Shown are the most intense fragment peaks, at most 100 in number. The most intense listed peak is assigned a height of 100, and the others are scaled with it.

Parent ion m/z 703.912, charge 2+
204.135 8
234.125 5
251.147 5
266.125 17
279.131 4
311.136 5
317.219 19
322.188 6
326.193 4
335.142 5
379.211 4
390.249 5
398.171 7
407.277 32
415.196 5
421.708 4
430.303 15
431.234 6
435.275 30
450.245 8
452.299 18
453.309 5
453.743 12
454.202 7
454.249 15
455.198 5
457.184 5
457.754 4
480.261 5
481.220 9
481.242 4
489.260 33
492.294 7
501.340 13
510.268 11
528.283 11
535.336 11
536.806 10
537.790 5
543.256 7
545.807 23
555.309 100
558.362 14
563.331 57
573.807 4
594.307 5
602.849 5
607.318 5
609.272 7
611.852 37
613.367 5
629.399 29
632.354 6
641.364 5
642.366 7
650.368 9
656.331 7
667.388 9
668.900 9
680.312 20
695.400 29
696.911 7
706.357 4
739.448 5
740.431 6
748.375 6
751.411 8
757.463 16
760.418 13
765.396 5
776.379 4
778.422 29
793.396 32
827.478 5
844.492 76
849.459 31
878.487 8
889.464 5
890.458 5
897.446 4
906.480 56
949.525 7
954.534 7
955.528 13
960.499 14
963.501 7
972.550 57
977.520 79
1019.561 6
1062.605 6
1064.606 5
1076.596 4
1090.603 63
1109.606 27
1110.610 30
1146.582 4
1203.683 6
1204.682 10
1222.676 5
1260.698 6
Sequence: ALIHQSQAGALIGK
Certainty: confident, 99%
Modified residues: none | Bonds covered: 12 of 13 | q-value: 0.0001
Labelled peaks: 204.14 y2; 266.13 internal-HQ; 317.22 y3; 379.21 internal-IHQ; 407.28 a4; 415.20 internal-QSQA; 430.30 y4; 435.28 b4; 453.74 b9^2+; 480.26 b10-18^2+; 481.22 internal-HQSQ; 489.26 b10^2+; 492.29 internal-LIHQ; 501.34 y5; 535.34 a5; 536.81 b11-18^2+; 545.81 b11^2+; 555.31 y11^2+; 558.36 y6; 563.33 b5; 602.85 y12-18^2+; 611.85 y12^2+; 629.40 y7; 632.35 b6-18; 650.37 b6; 695.40 parent-17^2+; 740.43 y8-17; 757.46 y8; 760.42 b7-18; 778.42 b7; 844.49 y9; 849.46 b8; 878.49 a9; 889.46 b9-17; 906.48 b9; 949.53 a10; 954.53 y10-18; 955.53 y10-17; 960.50 b10-17; 972.55 y10; 977.52 b10; 1062.61 a11; 1090.60 b11; 1109.61 y11; 1110.61 y11 isotope; 1203.68 b12; 1204.68 y12-18; 1260.70 b13

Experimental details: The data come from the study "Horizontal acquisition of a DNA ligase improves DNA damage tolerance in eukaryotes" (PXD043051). Origin (species): Adineta vaga. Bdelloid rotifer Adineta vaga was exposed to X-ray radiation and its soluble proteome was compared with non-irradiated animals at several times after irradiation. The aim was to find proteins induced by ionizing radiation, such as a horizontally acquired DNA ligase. Sample conditions: material: whole animal soluble protein extract. The digest was prepared with trypsin. Which instrument? timsTOF Pro.